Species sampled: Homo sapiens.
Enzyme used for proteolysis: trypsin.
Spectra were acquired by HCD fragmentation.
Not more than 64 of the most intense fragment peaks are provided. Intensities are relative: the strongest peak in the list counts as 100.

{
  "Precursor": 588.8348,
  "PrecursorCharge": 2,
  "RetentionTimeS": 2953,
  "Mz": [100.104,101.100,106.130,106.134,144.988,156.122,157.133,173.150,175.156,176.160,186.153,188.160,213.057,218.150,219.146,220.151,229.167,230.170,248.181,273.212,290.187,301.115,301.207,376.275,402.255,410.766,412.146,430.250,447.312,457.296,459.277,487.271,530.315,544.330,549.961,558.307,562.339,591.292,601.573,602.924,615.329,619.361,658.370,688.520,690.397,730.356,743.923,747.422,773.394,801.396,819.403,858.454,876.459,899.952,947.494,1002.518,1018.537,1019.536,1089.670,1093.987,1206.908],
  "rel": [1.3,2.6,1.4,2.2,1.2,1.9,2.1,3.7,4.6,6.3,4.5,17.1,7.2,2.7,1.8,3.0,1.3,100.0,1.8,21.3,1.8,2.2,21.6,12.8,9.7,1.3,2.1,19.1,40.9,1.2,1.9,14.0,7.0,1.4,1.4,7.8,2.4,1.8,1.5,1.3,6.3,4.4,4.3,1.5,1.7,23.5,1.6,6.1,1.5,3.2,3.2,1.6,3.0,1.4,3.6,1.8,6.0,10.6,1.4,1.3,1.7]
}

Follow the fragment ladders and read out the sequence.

Precursor m/z 588.8348 at 2+ works out to 1175.655 Da neutral mass.

y series, read from the C-terminus, starting from water plus a proton (19.018):
y1 376.275: +357.257 = K(+229.16)
y2 447.312: +71.037 = A
y3 562.339: +115.027 = D
y4 619.361: +57.022 = G
y5 690.397: +71.036 = A
y6 747.422: +57.025 = G
y7 876.459: +129.037 = E
Step from the last y ion to MH+: 300.20 = A with the terminal +229.16

b series read N-terminus first; origin at a proton (1.007):
b1 301.207: +300.200 = A with the terminal +229.16
b2 430.250: +129.043 = E
b3 487.271: +57.021 = G
b4 558.307: +71.036 = A
b5 615.329: +57.022 = G
b6 730.356: +115.027 = D
b7 801.396: +71.040 = A
How far from the last b ion to MH+ minus water? 357.26 = K(+229.16)

Sequence matched: [TMT6plex]-AEGAGDAK[TMT6plex] (theoretical mass 1175.655 Da).

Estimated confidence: 0.99
Peak labels: cleaved tag (230.17); a1 (273.21); internal GAGD (301.12); b1 (301.21); y1 (376.28); a2 (402.26); b2 (430.25); y2 (447.31); a3 (459.28); b3 (487.27); a4 (530.32); y3-18 (544.33); b4 (558.31); y3 (562.34); b5 (615.33); y4 (619.36); y5 (690.40); b6 (730.36); y6 (747.42); a7 (773.39); b7 (801.40); y7-18 (858.45); y7 (876.46)